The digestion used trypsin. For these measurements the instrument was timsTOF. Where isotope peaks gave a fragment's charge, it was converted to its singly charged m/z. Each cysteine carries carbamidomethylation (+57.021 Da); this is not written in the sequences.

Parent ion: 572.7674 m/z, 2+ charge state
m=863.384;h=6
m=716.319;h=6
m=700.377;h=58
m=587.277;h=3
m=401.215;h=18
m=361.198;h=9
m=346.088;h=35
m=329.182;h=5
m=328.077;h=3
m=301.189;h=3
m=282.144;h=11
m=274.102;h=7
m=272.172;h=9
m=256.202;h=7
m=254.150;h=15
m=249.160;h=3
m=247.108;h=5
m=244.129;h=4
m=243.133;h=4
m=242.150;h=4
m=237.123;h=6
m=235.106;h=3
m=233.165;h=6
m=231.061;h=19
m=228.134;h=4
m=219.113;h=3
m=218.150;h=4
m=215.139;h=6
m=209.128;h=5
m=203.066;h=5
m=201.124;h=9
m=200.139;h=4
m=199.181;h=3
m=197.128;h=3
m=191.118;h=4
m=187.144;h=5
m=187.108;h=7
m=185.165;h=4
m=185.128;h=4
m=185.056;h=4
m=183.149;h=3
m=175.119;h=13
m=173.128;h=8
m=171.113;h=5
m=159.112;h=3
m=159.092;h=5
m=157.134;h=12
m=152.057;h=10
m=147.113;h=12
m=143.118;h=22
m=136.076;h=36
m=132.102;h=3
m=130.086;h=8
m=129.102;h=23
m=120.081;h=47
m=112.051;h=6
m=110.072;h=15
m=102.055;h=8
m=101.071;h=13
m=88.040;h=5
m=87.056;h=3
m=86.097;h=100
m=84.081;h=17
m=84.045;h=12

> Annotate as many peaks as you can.
y1 at 175.119; y2 at 361.198; y5 at 700.377; b2 at 231.061; b3 at 346.088; b3-H2O at 328.077; a1 at 88.040; a2 at 203.066; imm E-H2O at 84.045; imm L/I at 86.097; imm E at 102.055; imm W at 159.092

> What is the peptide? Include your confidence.
DDDVPLEWR
Reliability: secure, 99%

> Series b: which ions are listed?
b2 and b3.

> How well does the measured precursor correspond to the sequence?
Error in ppm: +0.5 (calculated m/z 572.7671).